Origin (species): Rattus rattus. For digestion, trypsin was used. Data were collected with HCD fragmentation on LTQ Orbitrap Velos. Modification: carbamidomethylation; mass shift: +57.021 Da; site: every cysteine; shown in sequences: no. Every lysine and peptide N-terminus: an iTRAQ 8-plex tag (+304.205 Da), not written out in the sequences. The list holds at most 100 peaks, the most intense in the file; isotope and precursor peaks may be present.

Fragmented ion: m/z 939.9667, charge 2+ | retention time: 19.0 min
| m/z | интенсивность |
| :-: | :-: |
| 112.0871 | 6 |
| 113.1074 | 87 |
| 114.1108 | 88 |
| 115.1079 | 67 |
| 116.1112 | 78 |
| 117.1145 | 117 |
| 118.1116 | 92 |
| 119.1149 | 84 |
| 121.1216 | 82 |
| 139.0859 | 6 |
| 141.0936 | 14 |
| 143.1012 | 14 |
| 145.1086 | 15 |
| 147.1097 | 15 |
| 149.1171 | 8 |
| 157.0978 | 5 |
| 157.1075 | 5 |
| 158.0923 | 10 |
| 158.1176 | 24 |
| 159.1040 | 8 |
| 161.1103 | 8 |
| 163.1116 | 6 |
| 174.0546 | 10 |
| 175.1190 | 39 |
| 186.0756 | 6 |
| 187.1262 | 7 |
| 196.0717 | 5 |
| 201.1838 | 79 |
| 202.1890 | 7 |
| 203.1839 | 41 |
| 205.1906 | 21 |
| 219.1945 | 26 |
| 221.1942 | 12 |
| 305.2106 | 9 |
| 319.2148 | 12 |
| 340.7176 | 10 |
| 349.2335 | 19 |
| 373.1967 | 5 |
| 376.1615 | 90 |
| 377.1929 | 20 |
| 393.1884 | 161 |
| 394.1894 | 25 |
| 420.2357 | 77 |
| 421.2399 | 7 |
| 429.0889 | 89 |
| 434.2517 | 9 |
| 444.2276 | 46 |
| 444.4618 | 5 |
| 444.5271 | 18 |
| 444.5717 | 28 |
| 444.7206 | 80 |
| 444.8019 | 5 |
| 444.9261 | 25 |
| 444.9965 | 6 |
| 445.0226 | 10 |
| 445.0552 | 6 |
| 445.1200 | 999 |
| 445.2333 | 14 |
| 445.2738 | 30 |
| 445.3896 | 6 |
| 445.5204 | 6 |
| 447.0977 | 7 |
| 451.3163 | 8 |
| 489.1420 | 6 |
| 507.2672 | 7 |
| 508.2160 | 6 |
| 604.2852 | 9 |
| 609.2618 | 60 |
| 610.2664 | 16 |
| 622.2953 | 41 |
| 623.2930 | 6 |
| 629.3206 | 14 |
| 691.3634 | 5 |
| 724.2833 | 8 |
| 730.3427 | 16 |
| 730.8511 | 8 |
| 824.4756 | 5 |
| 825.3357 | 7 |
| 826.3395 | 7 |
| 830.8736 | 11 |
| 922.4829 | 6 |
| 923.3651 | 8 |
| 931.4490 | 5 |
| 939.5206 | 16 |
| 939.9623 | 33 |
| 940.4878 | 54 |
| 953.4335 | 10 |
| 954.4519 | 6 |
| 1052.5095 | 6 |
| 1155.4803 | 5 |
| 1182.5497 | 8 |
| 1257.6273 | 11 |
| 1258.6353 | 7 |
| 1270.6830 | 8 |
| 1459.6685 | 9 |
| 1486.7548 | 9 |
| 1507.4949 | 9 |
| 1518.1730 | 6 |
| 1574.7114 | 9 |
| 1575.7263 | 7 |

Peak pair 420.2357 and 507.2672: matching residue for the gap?
Taking the difference yields 87.0315, in agreement with serine (S), residue mass 87.0320.

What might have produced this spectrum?
DSDKTDTDW[+31.9898]R, probability 90%

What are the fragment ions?
112.0871 -> Imm-R-NH3, 113.1074 -> reporter, 114.1108 -> reporter, 115.1079 -> reporter, 116.1112 -> reporter, 117.1145 -> reporter, 118.1116 -> reporter, 119.1149 -> reporter, 121.1216 -> reporter, 157.1075 -> y1-H2O, 158.0923 -> y1-NH3, 175.1190 -> y1, 305.2106 -> tag ion, 376.1615 -> y2-NH3, 393.1884 -> y2, 394.1894 -> y2 iso1, 420.2357 -> b1, 421.2399 -> b1 iso1, 507.2672 -> b2, 508.2160 -> y3, 604.2852 -> b3-H2O, 609.2618 -> y4, 610.2664 -> y4 iso1, 622.2953 -> b3, 623.2930 -> b3 iso1, 629.3206 -> y7(2+), 724.2833 -> y5, 730.3427 -> y9(2+), 730.8511 -> y9(2+) iso1, 825.3357 -> y6, 826.3395 -> y6 iso1, 931.4490 -> parent-NH3(2+), 939.9623 -> parent(2+), 1257.6273 -> y7, 1258.6353 -> y7 iso1, 1270.6830 -> b6, 1459.6685 -> y9, 1486.7548 -> b8

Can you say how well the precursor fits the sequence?
The calculated value is m/z 939.9681, and the resulting error is -1.5 ppm.

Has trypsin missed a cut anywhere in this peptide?
Total missed: 1 (after K4).

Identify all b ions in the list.
b1, b2, b3, b6 and b8.